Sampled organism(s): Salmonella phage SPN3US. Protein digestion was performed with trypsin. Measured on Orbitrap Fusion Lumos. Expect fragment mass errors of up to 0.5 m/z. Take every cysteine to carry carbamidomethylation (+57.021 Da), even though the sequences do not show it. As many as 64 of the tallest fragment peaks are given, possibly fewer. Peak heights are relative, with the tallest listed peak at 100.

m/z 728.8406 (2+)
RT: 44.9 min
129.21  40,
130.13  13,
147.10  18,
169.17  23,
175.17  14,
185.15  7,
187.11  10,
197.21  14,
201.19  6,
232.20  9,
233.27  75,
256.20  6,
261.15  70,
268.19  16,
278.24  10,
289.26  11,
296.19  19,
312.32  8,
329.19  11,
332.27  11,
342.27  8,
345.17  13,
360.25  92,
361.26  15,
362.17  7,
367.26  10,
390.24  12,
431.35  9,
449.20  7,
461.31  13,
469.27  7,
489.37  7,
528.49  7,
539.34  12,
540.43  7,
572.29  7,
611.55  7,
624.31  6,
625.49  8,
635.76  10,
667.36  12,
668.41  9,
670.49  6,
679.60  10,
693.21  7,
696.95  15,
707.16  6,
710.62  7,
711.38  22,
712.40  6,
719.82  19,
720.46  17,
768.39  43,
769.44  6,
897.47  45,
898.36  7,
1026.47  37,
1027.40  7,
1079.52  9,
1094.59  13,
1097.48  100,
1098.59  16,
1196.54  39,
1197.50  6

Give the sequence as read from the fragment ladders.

Neutral precursor mass: 1455.667 Da, from m/z 728.8406 at charge 2+.

y ladder from the C-terminus, baseline water + proton = 19.018:
y1 175.17: +156.15 = R
y2 232.20: +57.03 = G
y3 289.26: +57.06 = G
y4 390.24: +100.98 = T
y5 461.31: +71.07 = A
y6 624.31: +163.00 = Y
y7 711.38: +87.07 = S
y8 768.39: +57.01 = G
y9 897.47: +129.08 = E
y10 1026.47: +129.00 = E
y11 1097.48: +71.01 = A
y12 1196.54: +99.06 = V
Mass difference, last y ion to MH+: 260.13 = possibly E + M, or F + L/I, or L/I + M(+15.99), or P + Y

For the b series, read from the N-terminus and start from a proton (1.007):
b2 261.15: +260.14 = possibly E + M, or F + L/I, or L/I + M(+15.99), or P + Y
b3 360.25: +99.10 = V
b4 431.35: +71.10 = A

Result: <gap 260.14>VAEEGSYATGGR, incomplete where a mass is shown.

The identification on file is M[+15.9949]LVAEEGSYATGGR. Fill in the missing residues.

Gap 260.14 -> M[+15.9949]L (260.119)
Total: 1455.666 Da calculated, 1455.667 Da from the precursor.

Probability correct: 99%
Explained peaks: 175.17 y1, 232.20 y2, 233.27 a2, 261.15 b2, 289.26 y3, 332.27 a3, 342.27 b3-H2O, 360.25 b3, 361.26 b3 13C, 390.24 y4, 431.35 b4, 449.20 y9^2, 461.31 y5, 624.31 y6, 711.38 y7, 712.40 y7 13C, 719.82 p-H2O^2, 768.39 y8, 769.44 y8 13C, 897.47 y9, 898.36 y9 13C, 1026.47 y10, 1027.40 y10 13C, 1079.52 y11-H2O, 1097.48 y11, 1098.59 y11 13C, 1196.54 y12, 1197.50 y12 13C